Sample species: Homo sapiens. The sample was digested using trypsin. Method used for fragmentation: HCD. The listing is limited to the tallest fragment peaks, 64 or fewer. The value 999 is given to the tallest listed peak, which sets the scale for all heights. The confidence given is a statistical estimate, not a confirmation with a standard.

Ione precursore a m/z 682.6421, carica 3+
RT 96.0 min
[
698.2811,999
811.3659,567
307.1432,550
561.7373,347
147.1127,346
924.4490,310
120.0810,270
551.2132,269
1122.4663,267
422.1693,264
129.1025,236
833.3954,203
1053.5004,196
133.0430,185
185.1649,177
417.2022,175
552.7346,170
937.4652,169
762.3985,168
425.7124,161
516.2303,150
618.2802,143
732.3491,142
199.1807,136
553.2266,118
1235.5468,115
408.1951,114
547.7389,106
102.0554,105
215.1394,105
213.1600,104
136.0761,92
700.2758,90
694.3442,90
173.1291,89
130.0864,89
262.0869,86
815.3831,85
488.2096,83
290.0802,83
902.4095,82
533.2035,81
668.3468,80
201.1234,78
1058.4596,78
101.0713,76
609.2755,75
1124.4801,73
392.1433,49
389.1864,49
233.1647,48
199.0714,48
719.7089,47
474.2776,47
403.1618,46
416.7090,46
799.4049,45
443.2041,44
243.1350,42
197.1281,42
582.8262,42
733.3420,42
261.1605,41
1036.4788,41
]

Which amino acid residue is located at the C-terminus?
Residue: lysine (K).

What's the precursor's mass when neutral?
From (m/z − 1.00728) × 3 we get 2044.904 Da.

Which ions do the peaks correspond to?
147.1127 [y1+], 307.1432 [y2+], 422.1693 [y3+], 551.2132 [y4+], 698.2811 [y5+], 811.3659 [y6+], 924.4490 [y7+], 1053.5004 [y8+], 732.3491 [b7+], 833.3954 [b8+], 417.2022 [b8++], 1122.4663 [b10+], 561.7373 [b10++], 1235.5468 [b11+], 618.2802 [b11++], 129.1025 [y1-H2O+], 130.0864 [y1-NH3+], 533.2035 [y4-H2O+], 668.3468 [b7-CH4SO+], 815.3831 [b8-H2O+], 408.1951 [b8-H2O++], 488.2096 [b9-H2O++], 552.7346 [b10-H2O++], 553.2266 [b10-NH3++], 609.2755 [b11-H2O++], 215.1394 [EL-CO internal], 233.1647 [IF-CO internal], 243.1350 [EL internal], 261.1605 [IF internal], 262.0869 [TC(cam) internal], 290.0802 [C(cam)E internal], 392.1433 [FED internal], 403.1618 [C(cam)EL internal], 102.0554 [Imm-E], 120.0810 [Imm-F], 133.0430 [Imm-C(cam)]

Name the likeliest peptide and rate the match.
LGM(ox)RGSNTC(cam)ELIFEDC(cam)K
Estimated confidence: 0.99

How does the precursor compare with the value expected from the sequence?
From the calculated m/z, 682.6412, an error of +1.4 ppm follows.

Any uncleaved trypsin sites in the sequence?
Yes, 1; the enzyme did not cut after R4.

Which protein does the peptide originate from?
Isovaleryl-CoA dehydrogenase, mitochondrial (IVD, P26440), residues 246 to 262.

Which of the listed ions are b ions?
b7, b8, b10 and b11.